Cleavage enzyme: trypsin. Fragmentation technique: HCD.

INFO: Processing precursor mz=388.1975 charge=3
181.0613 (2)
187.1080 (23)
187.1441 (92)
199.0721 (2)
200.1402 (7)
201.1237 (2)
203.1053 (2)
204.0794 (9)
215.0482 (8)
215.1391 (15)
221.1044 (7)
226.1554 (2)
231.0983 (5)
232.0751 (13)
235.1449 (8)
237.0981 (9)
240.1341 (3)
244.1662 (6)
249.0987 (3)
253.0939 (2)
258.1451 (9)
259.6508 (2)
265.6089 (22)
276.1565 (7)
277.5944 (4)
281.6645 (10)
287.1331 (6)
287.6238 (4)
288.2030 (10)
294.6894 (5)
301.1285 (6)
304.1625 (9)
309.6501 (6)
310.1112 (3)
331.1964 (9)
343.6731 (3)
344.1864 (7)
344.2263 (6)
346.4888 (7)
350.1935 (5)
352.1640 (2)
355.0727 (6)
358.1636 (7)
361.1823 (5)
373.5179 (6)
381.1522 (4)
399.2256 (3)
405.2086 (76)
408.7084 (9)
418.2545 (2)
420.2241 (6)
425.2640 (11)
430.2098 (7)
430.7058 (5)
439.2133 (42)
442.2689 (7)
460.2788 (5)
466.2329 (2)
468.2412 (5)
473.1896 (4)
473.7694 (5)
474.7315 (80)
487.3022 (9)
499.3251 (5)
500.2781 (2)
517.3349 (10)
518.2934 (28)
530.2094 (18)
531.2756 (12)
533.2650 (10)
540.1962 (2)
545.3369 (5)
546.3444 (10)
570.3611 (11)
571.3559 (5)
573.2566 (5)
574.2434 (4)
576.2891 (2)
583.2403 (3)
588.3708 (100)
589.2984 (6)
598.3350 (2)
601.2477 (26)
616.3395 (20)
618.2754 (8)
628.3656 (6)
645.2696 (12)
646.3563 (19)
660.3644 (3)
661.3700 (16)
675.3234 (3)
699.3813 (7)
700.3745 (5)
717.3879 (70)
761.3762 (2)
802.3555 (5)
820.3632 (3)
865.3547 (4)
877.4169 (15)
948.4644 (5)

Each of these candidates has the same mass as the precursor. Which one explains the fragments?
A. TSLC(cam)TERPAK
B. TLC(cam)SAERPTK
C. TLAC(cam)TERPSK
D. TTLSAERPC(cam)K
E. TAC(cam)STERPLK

C = TLAC(cam)TERPSK. Counting the matched b and y ions gives 1 for A, 4 for B, 10 for C, 2 for D and 1 for E.

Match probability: 0.90
Labelled peaks: 187.1441 -> a2, 215.1391 -> b2, 235.1449 -> y4-H2O²⁺, 331.1964 -> y3, 350.1935 -> y6-H2O²⁺, 430.2098 -> y7-H2O²⁺, 430.7058 -> y7-NH3²⁺, 439.2133 -> y7²⁺, 474.7315 -> y8²⁺, 487.3022 -> y4, 531.2756 -> y9²⁺, 598.3350 -> y5-H2O, 616.3395 -> y5, 699.3813 -> y6-H2O, 717.3879 -> y6, 877.4169 -> y7, 948.4644 -> y8